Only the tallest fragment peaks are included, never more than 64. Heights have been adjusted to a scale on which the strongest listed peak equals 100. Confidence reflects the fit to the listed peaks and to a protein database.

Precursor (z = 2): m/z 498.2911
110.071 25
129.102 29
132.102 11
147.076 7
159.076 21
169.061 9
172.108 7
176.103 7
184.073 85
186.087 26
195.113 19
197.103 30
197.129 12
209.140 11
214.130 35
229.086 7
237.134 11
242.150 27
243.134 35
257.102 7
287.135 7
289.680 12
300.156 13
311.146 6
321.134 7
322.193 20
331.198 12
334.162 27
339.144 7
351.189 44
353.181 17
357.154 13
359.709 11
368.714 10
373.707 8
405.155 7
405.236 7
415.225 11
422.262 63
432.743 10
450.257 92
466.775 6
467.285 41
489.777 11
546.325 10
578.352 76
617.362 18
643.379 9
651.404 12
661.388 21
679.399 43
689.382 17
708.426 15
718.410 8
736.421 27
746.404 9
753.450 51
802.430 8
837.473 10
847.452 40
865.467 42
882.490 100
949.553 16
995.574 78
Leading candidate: GRHVKTGQL (0.99)
Error: +0.4 ppm
Matched intensity: 58%
Bond coverage: 7 of 8
Measured neutral mass: 994.568 Da
Order not fixed by the main ion series: G1-R2
Fragment assignments:
| m/z | ion |
|---|---|
| 450.257 | b4 |
| 995.574 | precursor |
| 578.352 | b5 |
| 422.262 | a4 |
| 351.189 | b3 |
| 679.399 | b6 |
| 847.452 | b8-NH3 |
| 243.134 | y2-NH3 |
| 214.130 | b2 |
| 197.103 | b2-NH3 |
| 736.421 | b7 |
| 334.162 | b3-NH3 |
| 242.150 | y2-H2O |
| 186.087 | int(GQ) |
| 110.071 | imm H |
| 661.388 | b6-H2O |
| 159.076 | int(TG) |
| 708.426 | a7 |
| 300.156 | y3-NH3 |
| 651.404 | a6 |
| 289.680 | b5++ |
| 331.198 | b6-H2O++ |
| 132.102 | y1 |
| 359.709 | b7-H2O++ |
| 237.134 | int(HV) |
| 209.140 | int(HV-CO) |
| 489.777 | precursor-NH3++ |
| 368.714 | b7++ |
| 546.325 | y5 |
| 432.743 | b8++ |
| 718.410 | b7-H2O |
| 287.135 | int(TGQ) |

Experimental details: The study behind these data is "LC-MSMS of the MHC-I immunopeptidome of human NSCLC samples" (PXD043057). The sample was sourced from Homo sapiens. Experimental condition: material: lung tumor tissue; clinical group: non-small cell lung carcinoma; extract: MHC class I immunoprecipitation (W6/32), eluted peptides. Enzyme field: none; sample not digested. Acquired on orbitrap.